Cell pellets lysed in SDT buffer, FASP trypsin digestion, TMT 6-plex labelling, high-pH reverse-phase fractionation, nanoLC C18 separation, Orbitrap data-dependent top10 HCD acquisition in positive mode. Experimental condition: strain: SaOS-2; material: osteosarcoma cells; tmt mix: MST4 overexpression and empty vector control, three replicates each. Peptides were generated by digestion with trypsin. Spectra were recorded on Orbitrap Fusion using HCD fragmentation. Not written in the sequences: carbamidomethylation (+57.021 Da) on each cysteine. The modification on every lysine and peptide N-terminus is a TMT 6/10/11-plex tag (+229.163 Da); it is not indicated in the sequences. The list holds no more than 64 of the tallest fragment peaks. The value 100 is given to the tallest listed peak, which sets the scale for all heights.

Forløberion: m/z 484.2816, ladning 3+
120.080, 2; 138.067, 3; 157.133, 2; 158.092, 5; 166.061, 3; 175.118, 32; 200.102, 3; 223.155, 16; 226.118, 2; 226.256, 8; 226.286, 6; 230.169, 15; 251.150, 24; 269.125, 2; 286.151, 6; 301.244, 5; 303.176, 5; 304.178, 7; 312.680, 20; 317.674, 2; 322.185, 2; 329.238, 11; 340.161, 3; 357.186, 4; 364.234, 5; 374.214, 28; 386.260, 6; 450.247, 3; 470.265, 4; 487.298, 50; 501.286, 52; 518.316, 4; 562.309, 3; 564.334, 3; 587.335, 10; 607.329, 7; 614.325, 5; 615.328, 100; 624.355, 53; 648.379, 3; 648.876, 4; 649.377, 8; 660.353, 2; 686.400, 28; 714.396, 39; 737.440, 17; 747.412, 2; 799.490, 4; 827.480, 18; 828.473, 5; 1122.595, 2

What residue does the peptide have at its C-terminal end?
R = arginine.

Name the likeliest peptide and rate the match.
VGDNVLHLAQR (0.99)

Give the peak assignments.
158.092 = y1-NH3 | 175.118 = y1 | 200.102 = internal AQ | 223.155 = internal LH-CO | 230.169 = whole tag | 251.150 = internal LH | 286.151 = y2-NH3 | 301.244 = a1 | 303.176 = y2 | 312.680 = y5 2+ | 322.185 = internal HLA | 329.238 = b1 | 357.186 = y3-NH3 | 364.234 = internal LHL | 374.214 = y3 | 386.260 = b2 | 450.247 = internal HLAQ | 487.298 = y4 | 501.286 = b3 | 587.335 = a4 | 607.329 = y5-NH3 | 615.328 = b4 | 624.355 = y5 | 686.400 = a5 | 714.396 = b5 | 737.440 = y6 | 799.490 = a6 | 827.480 = b6 | 1122.595 = y10